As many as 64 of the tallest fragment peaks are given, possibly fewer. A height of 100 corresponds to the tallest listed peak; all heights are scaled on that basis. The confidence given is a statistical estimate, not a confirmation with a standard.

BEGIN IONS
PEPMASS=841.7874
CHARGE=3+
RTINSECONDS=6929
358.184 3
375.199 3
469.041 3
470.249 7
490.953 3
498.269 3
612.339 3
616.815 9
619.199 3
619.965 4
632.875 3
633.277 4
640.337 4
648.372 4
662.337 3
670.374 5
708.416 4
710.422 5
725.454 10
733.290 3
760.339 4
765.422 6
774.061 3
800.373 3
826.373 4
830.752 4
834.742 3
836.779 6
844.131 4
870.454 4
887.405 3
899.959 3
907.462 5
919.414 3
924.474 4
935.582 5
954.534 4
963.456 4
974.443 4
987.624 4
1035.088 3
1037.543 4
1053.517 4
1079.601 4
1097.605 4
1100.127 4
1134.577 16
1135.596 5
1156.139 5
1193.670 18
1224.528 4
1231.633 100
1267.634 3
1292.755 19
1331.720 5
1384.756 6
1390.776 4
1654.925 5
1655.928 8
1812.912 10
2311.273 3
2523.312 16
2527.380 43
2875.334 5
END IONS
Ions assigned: b7-NH3+ 708.42, b7+ 725.45, y15++ 899.96, b9+ 935.58, y8+ 1037.54, y9+ 1134.58, b11+ 1193.67, y10+ 1231.63, b12+ 1292.76
Ranking:
* LKAELGIPLEEVPPEEINYLTR [90%]
Modified residues: none
Molecular formula: C115H187N27O36
Theoretical neutral mass: 2522.3632 Da
Matched intensity: 38%
Taxon: Homo sapiens
Measured neutral mass: 2522.340 Da

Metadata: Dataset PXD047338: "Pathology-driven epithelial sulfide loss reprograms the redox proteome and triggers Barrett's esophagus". The origin of the sample is Homo sapiens. Conditions of this sample: material: esophageal biopsy. Protease: trypsin. Recorded on timsTOF Pro 2.